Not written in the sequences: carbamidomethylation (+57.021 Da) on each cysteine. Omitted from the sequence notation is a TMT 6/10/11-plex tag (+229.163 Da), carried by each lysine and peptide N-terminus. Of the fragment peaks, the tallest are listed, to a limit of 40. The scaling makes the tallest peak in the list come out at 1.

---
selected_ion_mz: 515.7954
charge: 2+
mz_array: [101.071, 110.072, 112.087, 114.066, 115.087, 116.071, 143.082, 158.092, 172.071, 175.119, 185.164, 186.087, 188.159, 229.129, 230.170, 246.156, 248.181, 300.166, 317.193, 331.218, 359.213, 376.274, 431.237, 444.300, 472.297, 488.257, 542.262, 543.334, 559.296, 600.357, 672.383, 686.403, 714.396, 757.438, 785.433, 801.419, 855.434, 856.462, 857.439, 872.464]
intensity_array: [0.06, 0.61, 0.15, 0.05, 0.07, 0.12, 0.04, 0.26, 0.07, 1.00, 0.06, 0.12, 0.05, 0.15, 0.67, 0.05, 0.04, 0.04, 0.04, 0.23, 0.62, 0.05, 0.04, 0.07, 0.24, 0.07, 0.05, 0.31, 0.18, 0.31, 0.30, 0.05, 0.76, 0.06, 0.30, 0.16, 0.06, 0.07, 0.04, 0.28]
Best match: ELAGNAAR [99%]
Molecular formula: C40[13C]4H76N13[15N]O14
Precursor mass error: -0.7 ppm
Explained intensity: 80%
Cleavages seen: 7 of 7
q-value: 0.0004
Observed mass: 1029.576 Da
Order taken from the database: none
Fragment assignments: [(112.087, "immonium R-NH3"), (115.087, "internal-AA-CO"), (143.082, "internal-AA"), (158.092, "y1-NH3"), (172.071, "internal-GN"), (175.119, "y1"), (186.087, "internal-NA"), (229.129, "y2-NH3"), (230.170, "intact tag"), (246.156, "y2"), (300.166, "y3-NH3"), (317.193, "y3"), (331.218, "a1"), (359.213, "b1"), (431.237, "y4"), (444.300, "a2"), (472.297, "b2"), (488.257, "y5"), (542.262, "y6-NH3"), (543.334, "b3"), (559.296, "y6"), (600.357, "b4"), (672.383, "y7"), (686.403, "a5"), (714.396, "b5"), (757.438, "a6"), (785.433, "b6"), (856.462, "b7")]

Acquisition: The origin of the sample is Homo sapiens. Experimental condition: material: lysate mix of HEK293, K-562, HepG2 cells and placenta; method: kinobeads pull-down, TMT labelled. Digestion was done with trypsin.